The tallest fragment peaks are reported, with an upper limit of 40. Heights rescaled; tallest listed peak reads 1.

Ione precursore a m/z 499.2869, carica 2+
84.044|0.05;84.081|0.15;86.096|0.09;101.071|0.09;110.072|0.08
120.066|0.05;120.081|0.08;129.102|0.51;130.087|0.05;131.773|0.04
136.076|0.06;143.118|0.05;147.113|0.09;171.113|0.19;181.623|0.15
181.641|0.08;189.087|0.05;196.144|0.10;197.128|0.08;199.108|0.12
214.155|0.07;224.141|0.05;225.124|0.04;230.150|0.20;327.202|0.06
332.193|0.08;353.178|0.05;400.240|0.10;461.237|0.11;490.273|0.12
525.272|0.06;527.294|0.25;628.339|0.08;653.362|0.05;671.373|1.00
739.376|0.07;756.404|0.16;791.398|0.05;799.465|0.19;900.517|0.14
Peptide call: PTKPIEGQK
Estimated confidence: confident, 99%
Other candidates: n/a
PTMs: none
Formula: C44H76N12O14
Theoretical neutral mass: 996.5604 Da
Precursor mass error: -1.1 ppm
Bonds covered: 6 of 8
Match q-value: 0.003
Neutral mass: 996.559 Da
Peak annotations: 147.113 is y_1 +K; 332.193 is y_3 +GQ; 461.237 is y_4 +E; 671.373 is y_6 +PI; 799.465 is y_7 +K; 400.240 is y_7²⁺; 900.517 is y_8 +T; 199.108 is b_2 +PT; 327.202 is b_3 +K; 129.102 is y_1-H2O; 130.087 is y_1-NH3; 653.362 is y_6-H2O; 171.113 is a_2; 230.150 is internal TK; 84.044 is E-H2O immonium; 84.081 is K-NH3 immonium; 86.096 is L/I immonium; 101.071 is Q immonium

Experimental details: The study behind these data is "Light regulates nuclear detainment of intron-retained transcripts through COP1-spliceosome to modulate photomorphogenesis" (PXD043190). The specimen is from Arabidopsis thaliana. The sample: genotype: DCS1 overexpression (YFP tag); treatment: immunoprecipitation bait DCS1 (YFP tag). Digestion was done with trypsin. MS instrument: Orbitrap Fusion | fragmentation: HCD.